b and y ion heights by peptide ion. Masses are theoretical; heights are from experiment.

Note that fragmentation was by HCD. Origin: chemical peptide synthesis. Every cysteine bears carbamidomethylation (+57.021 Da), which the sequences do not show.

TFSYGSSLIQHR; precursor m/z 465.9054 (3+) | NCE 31
175.119 100 y1
220.622 1 y3 2+
249.123 18 b2
312.178 18 y2
333.706 4 y5 2+
336.155 1 b3
377.222 5 y6 2+
420.738 7 y7 2+
440.236 42 y3
449.249 99 y8 2+
530.780 29 y9 2+
553.320 26 y4
574.296 50 y10 2+
666.405 9 y5
753.437 7 y6
840.469 2 y7
897.490 58 y8
1060.553 4 y9

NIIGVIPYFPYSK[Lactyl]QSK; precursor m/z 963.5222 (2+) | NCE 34
147.113 20 y1
228.134 90 b2
341.218 44 b3
362.203 9 y3
398.240 59 b4
497.308 30 b5
562.320 13 y4
649.352 26 y5
812.415 8 y6
909.468 88 y7
1056.536 38 y8
1219.599 8 y9
1316.652 100 y10
1429.736 15 y11
1585.826 8 y13

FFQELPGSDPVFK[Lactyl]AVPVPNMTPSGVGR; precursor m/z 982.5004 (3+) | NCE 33
175.119 7 y1
232.140 2 y2
295.144 2 b2
423.203 6 b3
508.253 12 y10 2+
552.245 10 b4
572.315 12 y6
655.848 2 y13 2+
665.329 9 b5
673.363 5 y7
804.403 6 y8
918.446 4 y9
1015.499 32 y10
1071.549 4 b19 2+
1114.567 3 y11
1118.515 7 b10
1211.620 100 y12
1217.584 4 b11
1310.688 5 y13
1364.652 3 b12
1381.726 6 y14

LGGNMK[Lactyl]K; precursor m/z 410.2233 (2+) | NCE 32
147.113 19 y1
171.113 21 b2
228.134 4 b3
296.660 1 y4 2+
337.171 1 b6 2+
342.177 6 b4
347.229 17 y2
353.681 2 y6 2+
478.269 9 y3
592.312 6 y4
649.334 28 y5
706.355 100 y6

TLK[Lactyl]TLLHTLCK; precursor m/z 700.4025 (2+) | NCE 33
147.113 67 y1
215.139 100 b2
415.255 91 b3
879.530 35 b7
980.578 21 b8

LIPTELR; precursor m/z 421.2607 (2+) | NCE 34
175.119 30 y1
227.175 7 b2
288.203 32 y2
308.177 30 y5 2+
324.228 1 b3
417.246 16 y3
518.293 59 y4
615.346 100 y5

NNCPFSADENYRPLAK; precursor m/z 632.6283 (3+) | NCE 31
147.113 32 y1
218.150 17 y2
229.093 63 b2
331.234 2 y3
389.124 45 b3
428.287 24 y4
431.251 4 y7 2+
495.772 5 y8 2+
553.285 20 y9 2+
584.388 9 y5
588.804 21 y10 2+
705.854 30 y12 2+
747.451 10 y6
754.381 100 y13 2+
791.314 1 b7
834.396 25 y14 2+
861.494 6 y7
875.386 4 b15 2+
891.417 2 y15 2+
990.537 8 y8
1105.564 12 y9
1176.601 14 y10
1263.633 22 y11
1410.701 8 y12

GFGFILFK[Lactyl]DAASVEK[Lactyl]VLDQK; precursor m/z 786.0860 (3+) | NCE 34
138.089 15 y2 2+
147.113 94 y1
205.097 46 b2
262.119 56 b3
275.171 65 y2
390.198 96 y3
409.187 32 b4
503.282 92 y4
602.351 84 y5
802.467 50 y6
931.509 100 y7
1030.578 24 y8
1117.610 46 y9
1188.647 29 y10

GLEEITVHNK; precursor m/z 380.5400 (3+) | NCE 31
147.113 29 y1
171.113 99 b2
199.611 2 y3 2+
249.145 14 y4 2+
261.156 41 y2
299.669 21 y5 2+
356.211 23 y6 2+
398.215 67 y3
420.732 1 y7 2+
429.198 2 b4
485.254 62 y8 2+
497.283 36 y4
541.796 1 y9 2+
598.331 100 y5
711.415 44 y6
840.457 4 y7

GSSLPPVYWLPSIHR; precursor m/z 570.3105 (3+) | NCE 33
145.061 6 b2
175.119 18 y1
232.093 9 b3
305.177 19 y5 2+
312.178 4 y2
345.177 2 b4
361.719 2 y6 2+
425.262 4 y3
442.230 2 b5
512.294 10 y4
609.347 100 y5
634.351 10 y10 2+
682.877 93 y11 2+
722.431 22 y6
739.419 2 y12 2+
908.510 26 y7
1071.573 30 y8
1170.642 9 y9
1267.695 14 y10

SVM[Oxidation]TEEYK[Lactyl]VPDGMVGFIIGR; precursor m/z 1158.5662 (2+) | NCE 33
175.119 14 y1
187.108 3 b2
232.140 8 y2
334.143 8 b3
345.224 7 y3
435.191 3 b4
458.309 5 y4
564.233 3 b5
662.398 6 y6
693.276 4 b6
761.467 4 y7
778.336 2 b13 2+
856.339 2 b7
949.529 33 y9
1056.455 2 b8
1064.556 4 y10
1161.609 100 y11
1260.677 24 y12
1460.793 12 y13
1623.856 10 y14
1752.899 6 y15

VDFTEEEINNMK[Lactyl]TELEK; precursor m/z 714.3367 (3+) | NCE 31
147.113 86 y1
215.103 64 b2
276.155 20 y2
362.171 14 b3
389.239 25 y3
463.219 16 b4
475.747 10 y7 2+
518.282 19 y4
592.261 6 b5
619.330 93 y5
721.304 19 b6
812.364 3 b13 2+
819.446 100 y6
850.346 31 b7
950.486 64 y7
963.431 4 b8
1064.529 43 y8
1178.572 19 y9
1191.516 25 b10
1322.557 18 b11